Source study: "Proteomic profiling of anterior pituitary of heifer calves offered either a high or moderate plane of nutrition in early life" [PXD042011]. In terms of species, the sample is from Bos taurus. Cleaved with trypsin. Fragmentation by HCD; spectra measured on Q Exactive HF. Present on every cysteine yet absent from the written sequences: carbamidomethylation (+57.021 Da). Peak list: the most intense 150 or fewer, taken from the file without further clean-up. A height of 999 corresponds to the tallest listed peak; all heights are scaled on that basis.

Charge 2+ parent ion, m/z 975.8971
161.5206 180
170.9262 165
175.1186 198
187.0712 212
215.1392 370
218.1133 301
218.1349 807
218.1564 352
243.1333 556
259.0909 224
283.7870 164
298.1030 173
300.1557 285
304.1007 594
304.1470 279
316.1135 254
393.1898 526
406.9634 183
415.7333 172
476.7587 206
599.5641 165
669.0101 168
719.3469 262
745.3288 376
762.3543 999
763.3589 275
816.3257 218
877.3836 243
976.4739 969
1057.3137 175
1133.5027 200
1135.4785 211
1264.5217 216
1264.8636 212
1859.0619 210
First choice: LEGEEEEEEDPDR(+0.98)SMR (90%)
Elemental formula: C76H119N21O37S
Matched intensity: 48%
Cleavages seen: 8 of 15
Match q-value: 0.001
Source protein: Chromogranin-A (CHGA, P05059)
Residues whose order the peaks leave open: L1-E2, P11-R13, S14-M15
Fragment assignments: 175.1186 y(1) | 393.1898 y(3) | 762.3543 y(6) | 877.3836 y(7) | 1135.4785 y(9) | 1264.5217 y(10) | 243.1333 b(2) | 300.1557 b(3) | 816.3257 b(7) | 745.3288 y(6)-NH3 | 215.1392 a(2) | 187.0712 EG internal | 259.0909 EE internal | 298.1030 EGE-H2O internal | 316.1135 EGE internal | 763.3589 y(6) iso1